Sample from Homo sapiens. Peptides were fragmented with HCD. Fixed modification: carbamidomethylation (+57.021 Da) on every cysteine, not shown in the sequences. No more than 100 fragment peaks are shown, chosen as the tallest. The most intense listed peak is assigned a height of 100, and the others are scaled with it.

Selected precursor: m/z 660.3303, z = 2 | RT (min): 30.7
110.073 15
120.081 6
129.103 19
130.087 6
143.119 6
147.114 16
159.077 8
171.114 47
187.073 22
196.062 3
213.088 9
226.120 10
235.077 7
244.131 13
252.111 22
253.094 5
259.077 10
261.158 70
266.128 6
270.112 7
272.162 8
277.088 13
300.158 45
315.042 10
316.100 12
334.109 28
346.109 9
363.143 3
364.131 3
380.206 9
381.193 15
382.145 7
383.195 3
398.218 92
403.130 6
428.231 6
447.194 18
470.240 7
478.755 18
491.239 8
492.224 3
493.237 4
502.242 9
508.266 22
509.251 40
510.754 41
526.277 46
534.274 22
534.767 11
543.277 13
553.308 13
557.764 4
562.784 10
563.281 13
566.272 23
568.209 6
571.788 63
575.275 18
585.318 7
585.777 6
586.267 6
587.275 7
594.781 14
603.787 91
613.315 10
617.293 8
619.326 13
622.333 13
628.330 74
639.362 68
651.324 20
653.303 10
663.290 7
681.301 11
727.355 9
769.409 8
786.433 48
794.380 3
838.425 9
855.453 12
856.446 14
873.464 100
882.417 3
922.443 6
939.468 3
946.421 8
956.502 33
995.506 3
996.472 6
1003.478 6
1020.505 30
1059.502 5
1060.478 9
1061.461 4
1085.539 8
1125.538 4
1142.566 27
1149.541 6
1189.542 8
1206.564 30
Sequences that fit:
* IGEM(+15.99)SFLQHNK - 99%
Modified residues: oxidation on M4
Molecular formula: C57H90N16O18S
Error: +9.1 ppm
Protein match: Vascular endothelial growth factor A, long form (VEGFA, P15692)
Protein positions: 297-307
Measured neutral mass: 1318.646 Da
Peak labels: {"110.073": "imm H", "120.081": "imm F", "129.103": "y1-H2O", "130.087": "y1-NH3", "143.119": "a2", "147.114": "y1", "159.077": "int GE-CO", "171.114": "b2", "187.073": "int GE", "235.077": "int M(+15.99)S", "244.131": "y2-NH3", "252.111": "int HN", "259.077": "int EM(+15.99)-H2O", "261.158": "y2", "266.128": "int QH", "272.162": "a3", "277.088": "int EM(+15.99)", "300.158": "b3", "316.100": "int GEM(+15.99)-H2O", "334.109": "int GEM(+15.99)", "380.206": "y3-H2O", "381.193": "y3-NH3", "382.145": "int M(+15.99)SF", "383.195": "b4-CH4SO", "398.218": "y3", "428.231": "y7-H2O++", "447.194": "b4", "478.755": "y8-CH4SO++", "502.242": "y8-NH3++", "508.266": "y4-H2O", "509.251": "y4-NH3", "510.754": "y8++", "526.277": "y4", "543.277": "y9-CH4SO++", "566.272": "y9-H2O++", "571.788": "y10-CH4SO++", "575.275": "y9++", "587.275": "b10++", "594.781": "y10-H2O++", "603.787": "y10++", "617.293": "b6-CH4SO", "622.333": "y5-NH3", "628.330": "prec-CH4SO++", "639.362": "y5", "651.324": "prec-H2O++", "653.303": "a6", "663.290": "b6-H2O", "681.301": "b6", "769.409": "y6-NH3", "786.433": "y6", "794.380": "b7", "855.453": "y7-H2O", "856.446": "y7-NH3", "873.464": "y7", "922.443": "b8", "956.502": "y8-CH4SO", "995.506": "b9-CH4SO", "1003.478": "y8-NH3", "1020.505": "y8", "1059.502": "b9", "1085.539": "y9-CH4SO", "1142.566": "y10-CH4SO", "1149.541": "y9", "1189.542": "y10-NH3", "1206.564": "y10"}